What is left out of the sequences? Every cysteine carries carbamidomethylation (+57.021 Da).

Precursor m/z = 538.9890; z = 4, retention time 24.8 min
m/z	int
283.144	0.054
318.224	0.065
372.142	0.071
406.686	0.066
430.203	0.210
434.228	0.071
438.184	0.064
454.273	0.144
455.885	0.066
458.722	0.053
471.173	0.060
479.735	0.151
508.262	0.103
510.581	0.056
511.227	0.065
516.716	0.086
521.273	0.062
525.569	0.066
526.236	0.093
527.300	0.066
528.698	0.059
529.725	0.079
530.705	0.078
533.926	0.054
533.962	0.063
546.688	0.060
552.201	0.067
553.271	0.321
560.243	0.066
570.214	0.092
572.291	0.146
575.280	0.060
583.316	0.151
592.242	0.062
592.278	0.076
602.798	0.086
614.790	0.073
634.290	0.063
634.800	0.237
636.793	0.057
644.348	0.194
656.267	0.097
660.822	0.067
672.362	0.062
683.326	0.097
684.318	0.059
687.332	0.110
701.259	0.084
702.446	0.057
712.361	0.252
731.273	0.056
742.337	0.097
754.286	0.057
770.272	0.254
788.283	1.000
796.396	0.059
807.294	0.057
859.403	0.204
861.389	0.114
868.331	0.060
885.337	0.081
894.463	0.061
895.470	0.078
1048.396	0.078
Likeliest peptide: SMTHTDDPYFVM(+15.99)EEHLGK
Estimated probability: 90%
Modified residues: oxidation on M12
Molecular formula: C93H137N23O32S2
Monoisotopic mass: 2151.9241 Da
Explained intensity: 50%
Neutral mass: 2151.927 Da
Identified fragments:
- b7, 788.283
- y9^2, 553.271
- b7-H2O, 770.272
- y6, 712.361
- y10^2, 634.800
- y7^2, 430.203
- y7, 859.403
- y8^2, 479.735
- y5, 583.316
- y4, 454.273
- y11^2, 683.326
- y10-CH4SO^2, 602.798
- b8, 885.337
- b9, 1048.396
- y11^3, 455.885
- y9-CH4SO^2, 521.273
- y8-CH4SO, 894.463

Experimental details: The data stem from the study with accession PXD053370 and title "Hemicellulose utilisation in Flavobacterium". Biological source: Flavobacterium sp. F52. Sample details: strain: DSM2064 (UW101); material: whole cells; medium: minimal A medium with glucose. The peptides come from proteins digested with trypsin. Acquired on Orbitrap Fusion.